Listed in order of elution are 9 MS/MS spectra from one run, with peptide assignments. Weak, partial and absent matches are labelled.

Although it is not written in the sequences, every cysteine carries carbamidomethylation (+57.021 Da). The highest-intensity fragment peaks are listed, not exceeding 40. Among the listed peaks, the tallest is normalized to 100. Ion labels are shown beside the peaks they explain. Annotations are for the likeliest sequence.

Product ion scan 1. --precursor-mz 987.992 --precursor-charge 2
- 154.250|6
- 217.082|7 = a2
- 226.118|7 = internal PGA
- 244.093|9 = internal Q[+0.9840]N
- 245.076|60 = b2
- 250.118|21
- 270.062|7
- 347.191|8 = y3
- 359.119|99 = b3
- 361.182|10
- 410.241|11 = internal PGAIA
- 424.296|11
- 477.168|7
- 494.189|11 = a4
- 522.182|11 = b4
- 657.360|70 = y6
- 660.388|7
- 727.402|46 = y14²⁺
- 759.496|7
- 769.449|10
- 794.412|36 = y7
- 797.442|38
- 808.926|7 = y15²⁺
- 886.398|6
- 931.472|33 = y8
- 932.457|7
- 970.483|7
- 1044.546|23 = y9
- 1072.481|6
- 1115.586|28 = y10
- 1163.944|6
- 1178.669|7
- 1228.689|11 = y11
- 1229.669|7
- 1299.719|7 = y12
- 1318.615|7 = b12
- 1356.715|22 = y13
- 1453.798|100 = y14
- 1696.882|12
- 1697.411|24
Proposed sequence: DQ[+0.9840]NYPGAIAIHHPNVAEK
Conf.: 75%
Alternatives: DQN[+0.9840]YPGAIAIHHPNVAEK (25%)
Protein: Protease 1 (P15636)
Species: Achromobacter lyticus

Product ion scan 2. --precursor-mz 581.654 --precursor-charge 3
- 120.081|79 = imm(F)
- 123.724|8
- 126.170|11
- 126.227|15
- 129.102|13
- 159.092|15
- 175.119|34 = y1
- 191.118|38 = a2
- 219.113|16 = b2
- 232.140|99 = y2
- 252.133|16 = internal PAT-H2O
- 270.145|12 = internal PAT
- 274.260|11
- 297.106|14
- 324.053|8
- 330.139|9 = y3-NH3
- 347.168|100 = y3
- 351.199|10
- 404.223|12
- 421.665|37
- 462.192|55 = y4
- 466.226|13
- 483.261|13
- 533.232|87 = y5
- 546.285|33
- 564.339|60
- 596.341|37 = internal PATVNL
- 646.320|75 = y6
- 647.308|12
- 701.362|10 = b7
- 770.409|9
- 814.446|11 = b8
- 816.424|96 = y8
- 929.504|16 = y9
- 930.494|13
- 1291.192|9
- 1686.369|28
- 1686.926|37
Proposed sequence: FAPATVNLLGLLADN[+0.9840]GR
Conf.: 99%
Calculated monoisotopic mass: 1741.9363 Da
Bonds covered: 10 of 16
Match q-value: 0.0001

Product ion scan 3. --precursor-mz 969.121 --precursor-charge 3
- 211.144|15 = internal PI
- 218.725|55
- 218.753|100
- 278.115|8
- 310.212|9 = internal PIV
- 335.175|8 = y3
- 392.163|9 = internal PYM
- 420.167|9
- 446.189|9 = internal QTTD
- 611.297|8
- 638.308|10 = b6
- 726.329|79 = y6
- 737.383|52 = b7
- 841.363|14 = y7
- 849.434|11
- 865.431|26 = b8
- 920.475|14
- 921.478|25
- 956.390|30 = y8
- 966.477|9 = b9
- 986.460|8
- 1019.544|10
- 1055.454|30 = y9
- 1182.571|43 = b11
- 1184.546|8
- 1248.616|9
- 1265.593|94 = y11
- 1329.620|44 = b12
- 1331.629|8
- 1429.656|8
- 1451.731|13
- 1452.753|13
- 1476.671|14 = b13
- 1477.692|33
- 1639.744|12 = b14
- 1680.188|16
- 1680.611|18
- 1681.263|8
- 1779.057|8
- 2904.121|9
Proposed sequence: HGGLCLVQTTDFFYPIVDDPYMMGK picked at isotope +1
Conf.: 99%
Calculated monoisotopic mass: 2903.3332 Da
Bonds covered: 13 of 24
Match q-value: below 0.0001
Protein: Inactive selenide, water dikinase-like protein (Sps1, O18373)
Species: Drosophila melanogaster

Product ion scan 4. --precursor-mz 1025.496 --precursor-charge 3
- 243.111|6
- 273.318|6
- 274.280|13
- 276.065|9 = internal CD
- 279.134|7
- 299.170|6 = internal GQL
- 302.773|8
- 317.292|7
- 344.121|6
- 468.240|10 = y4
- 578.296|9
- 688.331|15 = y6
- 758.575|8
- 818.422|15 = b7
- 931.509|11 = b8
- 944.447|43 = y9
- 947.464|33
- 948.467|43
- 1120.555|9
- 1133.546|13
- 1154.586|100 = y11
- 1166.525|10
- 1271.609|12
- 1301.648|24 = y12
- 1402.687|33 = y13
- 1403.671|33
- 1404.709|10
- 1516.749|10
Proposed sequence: VICFGQLLGMCDYITFPLGQAGYSAYK picked at isotope +2
Conf.: 90%
Calculated monoisotopic mass: 3071.4595 Da
Bonds covered: 8 of 26
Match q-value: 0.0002
Protein: Proline dehydrogenase 1, mitochondrial (slgA, Q04499)
Species: Drosophila melanogaster

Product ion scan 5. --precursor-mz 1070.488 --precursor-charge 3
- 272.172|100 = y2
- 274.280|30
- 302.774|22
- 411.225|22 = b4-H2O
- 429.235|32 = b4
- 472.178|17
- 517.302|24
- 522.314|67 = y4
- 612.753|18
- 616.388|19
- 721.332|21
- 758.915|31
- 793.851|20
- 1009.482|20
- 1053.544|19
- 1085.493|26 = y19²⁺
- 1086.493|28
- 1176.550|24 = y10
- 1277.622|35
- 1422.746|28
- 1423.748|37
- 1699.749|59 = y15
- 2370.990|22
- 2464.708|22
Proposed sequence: SLIDMYSEVLDELSGYDTGYTM[+15.9949]ADHLPR picked at isotope +2
Conf.: 60%
Alternatives: other (40%)

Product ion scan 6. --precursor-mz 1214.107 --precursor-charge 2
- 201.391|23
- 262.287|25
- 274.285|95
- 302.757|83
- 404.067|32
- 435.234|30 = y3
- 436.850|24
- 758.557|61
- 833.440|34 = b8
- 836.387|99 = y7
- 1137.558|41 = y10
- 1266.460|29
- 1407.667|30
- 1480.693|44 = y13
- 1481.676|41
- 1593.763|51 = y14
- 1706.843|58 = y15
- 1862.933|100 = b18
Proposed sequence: TEGYIGVLIDDLTSLGTNEPYR picked at isotope +1
Conf.: 90%
Calculated monoisotopic mass: 2425.2013 Da
Bonds covered: 7 of 21
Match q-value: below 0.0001
Protein: GH24245p (Dmel\CG4610, Q9W245)
Species: Drosophila melanogaster

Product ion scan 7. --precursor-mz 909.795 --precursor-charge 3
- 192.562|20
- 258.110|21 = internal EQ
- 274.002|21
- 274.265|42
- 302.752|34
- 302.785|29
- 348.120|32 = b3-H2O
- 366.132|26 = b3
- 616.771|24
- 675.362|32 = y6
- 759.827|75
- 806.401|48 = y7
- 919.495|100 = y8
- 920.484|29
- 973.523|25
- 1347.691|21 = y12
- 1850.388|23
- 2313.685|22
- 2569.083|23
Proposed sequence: DSYLTTVVEQEINNTVLMSQELAK picked at isotope +2
Conf.: 60%
Alternatives: other (40%)

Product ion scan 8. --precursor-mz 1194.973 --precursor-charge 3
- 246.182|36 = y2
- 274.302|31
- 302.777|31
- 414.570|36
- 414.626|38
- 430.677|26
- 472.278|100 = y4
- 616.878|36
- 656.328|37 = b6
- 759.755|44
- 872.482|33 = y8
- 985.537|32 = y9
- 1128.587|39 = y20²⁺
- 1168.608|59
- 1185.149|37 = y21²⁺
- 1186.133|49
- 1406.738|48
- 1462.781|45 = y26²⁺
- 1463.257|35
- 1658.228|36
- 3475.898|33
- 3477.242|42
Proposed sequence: IDAENLLEEAIIHISQAIEQNLHIEVTAPEVK picked at isotope +3
Conf.: 60%
Alternatives: other (40%)

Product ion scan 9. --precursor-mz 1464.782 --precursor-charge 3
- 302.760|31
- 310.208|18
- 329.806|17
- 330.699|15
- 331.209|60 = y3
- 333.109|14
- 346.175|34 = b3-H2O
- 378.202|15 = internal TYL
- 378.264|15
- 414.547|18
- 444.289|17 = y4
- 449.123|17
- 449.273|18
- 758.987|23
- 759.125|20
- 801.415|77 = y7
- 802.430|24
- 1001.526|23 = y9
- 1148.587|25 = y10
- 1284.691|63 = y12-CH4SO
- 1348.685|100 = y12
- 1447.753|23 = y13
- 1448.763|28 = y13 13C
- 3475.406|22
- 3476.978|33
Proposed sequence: VTYLPVLANGLIDLQQLEETITSETSLVSIM[+15.9949]TVNNEIGVR picked at isotope +3
Conf.: 50%
Alternatives: VTYLPVLAN[+0.9840]GLIDLQQLEETITSETSLVSIM[+15.9949]TVNNEIGVR picked at isotope +2 (10%); other (40%)

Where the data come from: Organism(s): Drosophila melanogaster. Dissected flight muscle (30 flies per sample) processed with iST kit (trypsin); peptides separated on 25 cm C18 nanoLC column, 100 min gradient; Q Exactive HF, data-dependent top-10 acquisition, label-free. The sample: material: flight muscle. Proteins were proteolysed with trypsin. The instrument in this experiment was Q Exactive HF; ions were fragmented by HCD.